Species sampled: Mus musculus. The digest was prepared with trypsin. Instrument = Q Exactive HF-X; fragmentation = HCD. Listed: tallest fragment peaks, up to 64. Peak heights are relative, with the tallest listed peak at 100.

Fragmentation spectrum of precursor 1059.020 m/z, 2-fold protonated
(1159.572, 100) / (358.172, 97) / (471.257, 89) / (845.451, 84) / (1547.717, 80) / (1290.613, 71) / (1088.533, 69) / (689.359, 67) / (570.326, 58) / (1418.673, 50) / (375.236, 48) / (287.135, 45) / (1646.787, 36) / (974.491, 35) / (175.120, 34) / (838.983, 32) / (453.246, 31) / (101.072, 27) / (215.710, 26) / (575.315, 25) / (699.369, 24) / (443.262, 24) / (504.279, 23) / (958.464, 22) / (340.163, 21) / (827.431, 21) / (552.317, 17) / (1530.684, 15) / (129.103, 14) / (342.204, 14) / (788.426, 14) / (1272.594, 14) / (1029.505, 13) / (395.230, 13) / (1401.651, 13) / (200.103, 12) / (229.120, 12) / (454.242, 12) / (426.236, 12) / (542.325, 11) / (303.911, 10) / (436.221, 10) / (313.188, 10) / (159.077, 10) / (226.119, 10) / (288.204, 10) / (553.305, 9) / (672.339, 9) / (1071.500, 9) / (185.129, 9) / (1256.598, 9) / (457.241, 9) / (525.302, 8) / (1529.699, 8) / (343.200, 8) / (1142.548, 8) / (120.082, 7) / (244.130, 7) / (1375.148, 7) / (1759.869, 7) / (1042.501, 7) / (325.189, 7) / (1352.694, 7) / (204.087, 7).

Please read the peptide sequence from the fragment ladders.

The neutral mass is 2116.025 Da for the 2+ precursor at m/z 1059.020.

y series | from C-terminus | start H2O + H+ (19.018):
y1 175.120: +156.102 = R
y2 288.204: +113.084 = L/I
y3 375.236: +87.032 = S
y4 504.279: +129.043 = E
y5 575.315: +71.036 = A
y6 689.359: +114.044 = N
y7 788.426: +99.067 = V
y8 845.451: +57.025 = G
y9 974.491: +129.040 = E
y10 1088.533: +114.042 = N
y11 1159.572: +71.039 = A
y12 1290.613: +131.041 = M
y13 1418.673: +128.060 = Q
y14 1547.717: +129.044 = E
y15 1646.787: +99.070 = V
y16 1759.869: +113.082 = L/I
Mass difference, last y ion to MH+: 357.16 = a stretch that the mass alone does not identify

b series (read from the N-terminus; start 1.007, a proton):
b2 159.077: +158.070 = tentatively A + S, or G + T, order unknown
b3 287.135: +128.058 = Q
b4 358.172: +71.037 = A
b5 471.257: +113.085 = L/I
b6 570.326: +99.069 = V
b7 699.369: +129.043 = E
b8 827.431: +128.062 = Q
b9 958.464: +131.033 = M
b10 1029.505: +71.041 = A
b12 1272.594: +243.089 = tentatively D + Q, or E + N, or G + W, order unknown

That gives [158.070 Da]QALVEQMANEGVNAESLR; these steps do not settle the rest. L stands for leucine or isoleucine, which have the same mass.

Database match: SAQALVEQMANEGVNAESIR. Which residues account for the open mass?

158.070: SA, 158.069 by calculation
Whole peptide: calculated 2116.022 Da, measured 2116.025.

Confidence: confident
What each peak is: imm(Q) = 101.072, b2 = 159.077, y1 = 175.120, internal AL = 185.129, internal AQ = 200.103, internal VE = 229.120, b3 = 287.135, y2 = 288.204, internal QAL = 313.188, b4-H2O = 340.163, internal LVE = 342.204, b4 = 358.172, y3 = 375.236, a5 = 443.262, b5-H2O = 453.246, b5 = 471.257, y4 = 504.279, b6-H2O = 552.317, b6 = 570.326, y5 = 575.315, y6-NH3 = 672.339, y6 = 689.359, b7 = 699.369, y7 = 788.426, b8 = 827.431, y8 = 845.451, b9 = 958.464, y9 = 974.491, b10 = 1029.505, y10-NH3 = 1071.500, y10 = 1088.533, y11-NH3 = 1142.548, y11 = 1159.572, b12 = 1272.594, y12 = 1290.613, y13-NH3 = 1401.651, y13 = 1418.673, y14-H2O = 1529.699, y14-NH3 = 1530.684, y14 = 1547.717, y15 = 1646.787, y16 = 1759.869